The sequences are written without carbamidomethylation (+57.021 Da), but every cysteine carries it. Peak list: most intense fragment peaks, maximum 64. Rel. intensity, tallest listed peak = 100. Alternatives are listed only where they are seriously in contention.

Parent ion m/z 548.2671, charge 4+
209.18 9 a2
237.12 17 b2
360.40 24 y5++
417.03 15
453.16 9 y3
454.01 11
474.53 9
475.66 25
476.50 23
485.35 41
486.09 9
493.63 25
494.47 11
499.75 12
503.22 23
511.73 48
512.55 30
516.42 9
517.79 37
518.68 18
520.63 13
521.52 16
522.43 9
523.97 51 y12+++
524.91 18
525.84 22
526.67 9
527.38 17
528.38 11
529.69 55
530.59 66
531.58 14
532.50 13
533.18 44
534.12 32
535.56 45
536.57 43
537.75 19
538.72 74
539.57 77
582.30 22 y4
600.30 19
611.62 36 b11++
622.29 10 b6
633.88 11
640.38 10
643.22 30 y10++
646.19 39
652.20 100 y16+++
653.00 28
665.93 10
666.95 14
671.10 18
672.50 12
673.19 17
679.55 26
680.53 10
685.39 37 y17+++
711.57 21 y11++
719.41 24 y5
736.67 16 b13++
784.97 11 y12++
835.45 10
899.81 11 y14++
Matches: {"HVGVTQFHSLDHLHEYDR": "near certain, 99%"}
Mods: none; Elemental formula: C97H140N30O29; Precursor mass error: -0.4 ppm; Matched intensity: 27%; Backbone bonds with an ion: 10 of 17; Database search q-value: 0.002; Protein match: Ubiquitin carboxyl-terminal hydrolase 2 (UBP2, Q01476); Observed mass: 2189.039 Da; Stretches of unproven order: G3-V4, T5-Q6, S9-D11, H12-L13, Y16-R18

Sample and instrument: The sample analysed here came from Saccharomyces cerevisiae. Sample conditions: run type: fraction series; material: daughter cells; time: one synchronized cell cycle from virgin G1 cells; fraction: 13. The protease used was trypsin. Tandem mass spectra were obtained on LTQ Orbitrap. Fragments were measured at unit resolution, so match them within 0.5 m/z.